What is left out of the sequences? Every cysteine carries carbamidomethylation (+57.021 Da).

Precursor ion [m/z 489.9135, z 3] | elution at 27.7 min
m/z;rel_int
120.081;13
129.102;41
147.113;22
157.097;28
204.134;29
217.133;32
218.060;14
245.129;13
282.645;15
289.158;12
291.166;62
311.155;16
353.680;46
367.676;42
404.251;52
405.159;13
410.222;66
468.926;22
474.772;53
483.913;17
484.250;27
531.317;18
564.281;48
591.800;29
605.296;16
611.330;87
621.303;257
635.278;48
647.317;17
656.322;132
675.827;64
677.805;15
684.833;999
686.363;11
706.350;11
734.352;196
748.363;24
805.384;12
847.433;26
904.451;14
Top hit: VGERYEIGCLSGK (prob. 99%)
Mods: only the fixed ones
Molecular formula: C62H102N18O21S
Monoisotopic mass: 1466.7188 Da
Precursor mass error: -0.1 ppm
Bonds covered: 10 of 12
Neutral mass: 1466.719 Da
Order not fixed by the main ion series: R4-E6
Assigned peaks: y12²⁺ 684.83; y6 621.30; b6 734.35; y11²⁺ 656.32; y12-H2O²⁺ 675.83; y3 291.17; y4 404.25; y5 564.28; b6²⁺ 367.68; a2 129.10; y10²⁺ 591.80; y2 204.13; b2 157.10; p-H2O³⁺ iso1 484.25; b7 847.43; y1 147.11; y11-H2O²⁺ 647.32; p-H2O³⁺ 483.91; y6²⁺ 311.16; y5²⁺ 282.65; int. GC 218.06; b8 904.45; a6 706.35

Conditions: Sample details: run type: standard. Fragment ions were generated by HCD. The sample consists of synthetic peptides.